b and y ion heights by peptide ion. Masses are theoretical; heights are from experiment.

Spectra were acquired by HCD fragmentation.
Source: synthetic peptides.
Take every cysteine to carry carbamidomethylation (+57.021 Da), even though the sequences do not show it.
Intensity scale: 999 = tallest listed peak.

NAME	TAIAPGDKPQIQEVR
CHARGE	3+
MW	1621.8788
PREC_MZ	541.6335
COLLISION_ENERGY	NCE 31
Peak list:
'173.09','217' "b2"
'175.12','29' "y1"
'274.19','70' "y2"
'286.18','197' "b3"
'357.21','40' "b4"
'403.23','13' "y3"
'435.25','16' "y7++"
'499.29','62' "y8++"
'531.29','31' "y4"
'556.81','21' "y9++"
'585.32','83' "y10++"
'626.31','7' "b7"
'633.84','999' "y11++"
'644.37','20' "y5"
'669.36','373' "y12++"
'725.90','90' "y13++"
'761.42','10' "y14++"
'772.43','16' "y6"
'869.48','349' "y7"
'997.58','23' "y8"
'1112.61','7' "y9"
'1169.63','23' "y10"
'1266.68','12' "y11"
$$$$

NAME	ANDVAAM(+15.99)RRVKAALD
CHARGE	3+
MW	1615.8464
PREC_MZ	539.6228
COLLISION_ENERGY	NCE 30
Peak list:
'134.04','453' "y1"
'186.09','464' "b2"
'247.13','284' "y2"
'301.11','435' "b3"
'400.18','55' "b4"
'573.82','58' "y10++"
'609.34','386' "y11++"
'614.83','60' "b11++"
'658.88','519' "y12++"
'685.87','738' "b13++"
'716.39','999' "y13++"
'742.41','526' "b14++"
'773.41','507' "y14++"
$$$$

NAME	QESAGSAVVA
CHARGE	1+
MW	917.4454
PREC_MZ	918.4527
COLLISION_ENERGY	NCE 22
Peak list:
'560.23','97' "b6"
'631.27','311' "b7"
'661.35','124' "y8"
'730.34','999' "b8"
'829.41','849' "b9"
$$$$

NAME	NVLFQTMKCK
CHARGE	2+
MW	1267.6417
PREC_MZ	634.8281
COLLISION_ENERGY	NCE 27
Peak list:
'147.11','601' "y1"
'214.12','887' "b2"
'307.14','256' "y2"
'327.20','533' "b3"
'435.24','160' "y3"
'471.73','116' "y7++"
'474.27','88' "b4"
'528.27','737' "y8++"
'566.28','145' "y4"
'577.81','234' "y9++"
'667.33','303' "y5"
'795.39','358' "y6"
'942.45','933' "y7"
'1055.54','999' "y8"
'1122.54','139' "b9"
$$$$

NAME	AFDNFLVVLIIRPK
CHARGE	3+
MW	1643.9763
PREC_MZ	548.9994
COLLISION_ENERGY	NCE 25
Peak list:
'147.11','57' "y1"
'219.11','187' "b2"
'400.27','39' "y3"
'419.80','35' "y7++"
'513.35','86' "y4"
'525.87','51' "y9++"
'599.41','78' "y10++"
'626.43','140' "y5"
'656.43','65' "y11++"
'713.94','999' "y12++"
'739.52','111' "y6"
'787.48','190' "y13++"
'838.59','93' "y7"
'906.47','38' "b8"
'937.66','42' "y8"
$$$$

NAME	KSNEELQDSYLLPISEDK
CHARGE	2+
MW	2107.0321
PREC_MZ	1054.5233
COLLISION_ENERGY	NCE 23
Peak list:
'147.11','48' "y1"
'262.14','106' "y2"
'391.18','37' "y3"
'459.22','33' "b4"
'478.21','191' "y4"
'588.26','60' "b5"
'591.30','13' "y5"
'688.35','999' "y6"
'701.35','87' "b6"
'801.44','210' "y7"
'829.41','82' "b7"
'914.52','80' "y8"
'944.43','213' "b8"
'981.47','57' "b17++"
'990.48','51' "y17++"
'1031.46','47' "b9"
'1077.58','51' "y9"
'1164.61','162' "y10"
'1194.53','14' "b10"
'1279.64','67' "y11"
'1307.61','101' "b11"
'1407.70','47' "y12"
'1420.70','412' "b12"
'1520.78','15' "y13"
'1630.83','39' "b14"
'1649.83','15' "y14"
$$$$

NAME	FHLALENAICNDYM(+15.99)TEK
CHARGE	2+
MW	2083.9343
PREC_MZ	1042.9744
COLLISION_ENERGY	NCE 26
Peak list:
'147.11','42' "y1"
'276.16','39' "y2"
'285.13','999' "b2"
'377.20','135' "y3"
'398.22','753' "b3"
'469.26','416' "b4"
'524.24','76' "y4"
'582.34','349' "b5"
'687.30','165' "y5"
'699.83','9' "b12++"
'711.38','313' "b6"
'802.33','52' "y6"
'825.43','140' "b7"
'896.46','294' "b8"
'900.91','41' "y15++"
'916.37','106' "y7"
'969.44','113' "y16++"
'969.92','141' "b16++"
'1009.55','265' "b9"
'1076.40','350' "y8"
'1169.58','61' "b10"
'1189.49','186' "y9"
'1260.52','120' "y10"
'1283.62','23' "b11"
'1374.57','255' "y11"
'1398.65','79' "b12"
'1503.61','215' "y12"
'1561.71','42' "b13"
'1616.69','161' "y13"
'1687.73','193' "y14"
'1708.75','19' "b14"
'1800.81','161' "y15"
$$$$

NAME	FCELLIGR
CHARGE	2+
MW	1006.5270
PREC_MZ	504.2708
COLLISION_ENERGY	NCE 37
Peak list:
'175.12','212' "y1"
'229.66','9' "y4++"
'232.14','250' "y2"
'308.11','225' "b2"
'345.22','318' "y3"
'430.74','10' "y7++"
'437.15','112' "b3"
'458.31','471' "y4"
'550.23','18' "b4"
'571.39','665' "y5"
'700.44','999' "y6"
'860.47','438' "y7"
$$$$

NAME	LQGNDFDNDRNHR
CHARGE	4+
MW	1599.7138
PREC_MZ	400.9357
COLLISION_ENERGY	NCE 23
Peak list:
'156.59','7' "y2++"
'175.12','40' "y1"
'242.15','111' "b2"
'271.14','13' "y6+++"
'291.66','30' "y4++"
'299.17','11' "b3"
'309.48','9' "y7+++"
'312.18','9' "y2"
'349.18','45' "y5++"
'358.50','55' "y8+++"
'396.84','20' "y9+++"
'406.20','238' "y6++"
'413.21','59' "b4"
'453.86','20' "y11+++"
'463.71','999' "y7++"
'496.55','22' "y12+++"
'528.24','281' "b5"
'537.25','179' "y8++"
'594.76','84' "y9++"
$$$$

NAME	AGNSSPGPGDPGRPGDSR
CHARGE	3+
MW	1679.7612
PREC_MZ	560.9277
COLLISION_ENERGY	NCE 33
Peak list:
'129.07','34' "b2"
'175.12','20' "y1"
'243.11','80' "b3"
'262.15','655' "y2"
'330.14','39' "b4"
'417.17','34' "b5"
'421.22','850' "y8++"
'478.73','7' "y9++"
'507.24','11' "y10++"
'514.23','3' "b6"
'531.25','52' "y5"
'555.77','92' "y11++"
'575.77','9' "b13++"
'584.28','140' "y12++"
'624.29','61' "b14++"
'632.81','999' "y13++"
'668.30','4' "b8"
'676.32','149' "y14++"
'719.84','90' "y15++"
'725.32','4' "b9"
'776.86','17' "y16++"
'805.37','12' "y17++"
'841.43','181' "y8"
'1150.52','2' "b13"
$$$$